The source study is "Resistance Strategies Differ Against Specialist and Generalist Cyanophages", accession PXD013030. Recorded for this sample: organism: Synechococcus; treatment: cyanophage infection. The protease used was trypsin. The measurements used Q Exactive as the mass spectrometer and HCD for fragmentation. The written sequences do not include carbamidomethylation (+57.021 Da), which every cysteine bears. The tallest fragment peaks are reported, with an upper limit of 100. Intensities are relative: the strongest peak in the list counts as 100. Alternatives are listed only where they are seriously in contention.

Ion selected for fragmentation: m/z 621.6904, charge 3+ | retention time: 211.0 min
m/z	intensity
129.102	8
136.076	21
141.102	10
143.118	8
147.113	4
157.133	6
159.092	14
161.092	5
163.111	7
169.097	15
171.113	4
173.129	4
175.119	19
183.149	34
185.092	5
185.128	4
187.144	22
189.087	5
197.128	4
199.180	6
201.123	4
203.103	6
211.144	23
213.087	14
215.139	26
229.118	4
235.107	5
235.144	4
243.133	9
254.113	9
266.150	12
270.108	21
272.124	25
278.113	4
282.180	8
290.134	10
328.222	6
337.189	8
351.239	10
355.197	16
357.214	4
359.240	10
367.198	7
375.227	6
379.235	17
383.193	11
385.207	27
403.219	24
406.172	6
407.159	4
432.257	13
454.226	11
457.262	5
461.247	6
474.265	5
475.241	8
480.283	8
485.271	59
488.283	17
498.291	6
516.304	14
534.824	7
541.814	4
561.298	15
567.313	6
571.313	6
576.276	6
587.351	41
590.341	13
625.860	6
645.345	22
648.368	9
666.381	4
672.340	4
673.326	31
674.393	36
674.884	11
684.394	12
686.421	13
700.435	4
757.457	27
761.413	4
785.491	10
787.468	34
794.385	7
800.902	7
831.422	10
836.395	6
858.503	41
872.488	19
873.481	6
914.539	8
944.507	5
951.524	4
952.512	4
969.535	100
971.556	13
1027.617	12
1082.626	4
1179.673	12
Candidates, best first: {"STTLIPAPLPDGIVEAIR": "99%"}
Mods: none; Error: -1.0 ppm; Explained intensity: 61%; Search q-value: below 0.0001
Annotated peaks:
969.54,y9
485.27,y9^2
587.35,y5
787.47,y15^2
183.15,IP-CO internal
385.21,b4-H2O
757.46,y7
215.14,TL internal
272.12,b3-H2O
403.22,b4
211.14,IP internal
187.14,TL-CO internal
270.11,PDG internal
175.12,y1
872.49,y8
488.28,y4
379.24,y7^2
169.10,PA internal
516.30,b5
213.09,PD internal
590.34,y11^2
1179.67,y11
684.39,b7
266.15,PAP internal
383.19,LPDG internal
141.10,PA-CO internal
359.24,y3
290.13,b3
143.12,GI-CO internal
282.18,IPA internal
498.29,b5-H2O
203.10,TT internal
328.22,TLI internal
625.86,y12^2
375.23,a4
157.13,AI-CO internal
185.09,PD-CO internal
161.09,a2
189.09,b2
1082.63,y10
197.13,TL-H2O internal
201.12,VE-CO internal
666.38,b7-H2O
185.13,AI internal
171.11,GI internal
952.51,y9-NH3
700.44,y6
541.81,y10^2
229.12,VE internal
951.52,y9-H2O